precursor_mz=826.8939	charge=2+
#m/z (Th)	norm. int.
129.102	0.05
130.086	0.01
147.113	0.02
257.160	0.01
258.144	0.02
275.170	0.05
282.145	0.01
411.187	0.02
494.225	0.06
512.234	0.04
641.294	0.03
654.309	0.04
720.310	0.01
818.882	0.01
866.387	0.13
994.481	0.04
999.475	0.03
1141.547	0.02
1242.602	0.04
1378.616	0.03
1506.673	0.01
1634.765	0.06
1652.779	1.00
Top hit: [Gln->pyro-Glu]-QGLETFKPDYSEQK
Confidence in the match: 0.99
Modified residues: cyclisation to pyroglutamate on the N-terminus | Elemental formula: C74H109N17O26 | Theoretical neutral mass: 1651.7730 Da | Error: +0.2 ppm | Protein's organism: Homo sapiens | Observed mass: 1651.773 Da | Residues whose order the peaks leave open: Q1-L3, P8-D9, Y10-E12
Fragment annotation:
m/z 129.102: y1-H2O
m/z 130.086: y1-NH3
m/z 147.113: y1
m/z 257.160: y2-H2O
m/z 258.144: y2-NH3
m/z 275.170: y2
m/z 282.145: b3
m/z 411.187: b4
m/z 494.225: b5-H2O
m/z 512.234: b5
m/z 641.294: b6-H2O
m/z 654.309: y5
m/z 866.387: y7
m/z 994.481: y8
m/z 999.475: b9
m/z 1141.547: y9
m/z 1242.602: y10
m/z 1378.616: b12
m/z 1506.673: b13
m/z 1652.779: parent

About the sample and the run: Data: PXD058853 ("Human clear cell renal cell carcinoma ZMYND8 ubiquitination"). Species sampled: Homo sapiens. Experimental condition: strain: HEK293T; material: cell lysate immunoprecipitate; genotype: overexpression of tagged ZMYND8, ubiquitin and SPOP. Protease for the digest: trypsin. Tandem mass spectra were obtained on LTQ Orbitrap Elite. Peaks come from MaxQuant's processed lists, in which most multiply charged fragments are given as 1+.